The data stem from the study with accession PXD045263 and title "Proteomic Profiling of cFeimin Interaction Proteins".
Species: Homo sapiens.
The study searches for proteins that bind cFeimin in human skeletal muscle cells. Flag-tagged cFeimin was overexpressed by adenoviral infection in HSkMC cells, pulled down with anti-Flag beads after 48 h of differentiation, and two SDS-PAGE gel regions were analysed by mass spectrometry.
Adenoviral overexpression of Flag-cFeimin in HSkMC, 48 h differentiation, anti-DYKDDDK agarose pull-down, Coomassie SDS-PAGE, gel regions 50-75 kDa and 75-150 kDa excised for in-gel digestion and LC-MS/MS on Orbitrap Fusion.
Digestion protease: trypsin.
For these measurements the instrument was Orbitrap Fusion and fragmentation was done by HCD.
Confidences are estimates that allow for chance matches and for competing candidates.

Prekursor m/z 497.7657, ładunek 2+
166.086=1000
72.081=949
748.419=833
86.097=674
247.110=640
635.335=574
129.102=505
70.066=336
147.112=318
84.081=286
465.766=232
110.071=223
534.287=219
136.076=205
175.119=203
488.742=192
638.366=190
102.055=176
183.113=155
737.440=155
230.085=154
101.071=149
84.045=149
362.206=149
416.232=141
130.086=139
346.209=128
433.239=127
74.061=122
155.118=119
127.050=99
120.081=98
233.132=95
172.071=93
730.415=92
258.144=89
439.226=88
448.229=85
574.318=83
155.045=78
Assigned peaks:
147.112	y1 +K
362.206	y4 +GGT
433.239	y5 +A
534.287	y6 +T
635.335	y7 +T
748.419	y8 +L
448.229	y9^2+ +M[+15.9949]
247.110	b2 +VM[+15.9949]
129.102	y1-18
130.086	y1-17
730.415	y8-18
416.232	y9-64^2+
439.226	y9-18^2+
183.113	b2-64
465.766	precursor-64^2+
72.081	immonium V
74.061	immonium T
84.081	immonium K-17
86.097	immonium L/I
ID: VM[+15.9949]LTTAGGTK
P(correct): 99%
PTMs: oxidation on M2
Calculated monoisotopic mass: 993.5165 Da
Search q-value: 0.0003
Protein: Unconventional myosin-VI (MYO6, Q9UM54)
Protein positions: 394-403
Protein's organism: Homo sapiens
Precursor neutral mass: 993.517 Da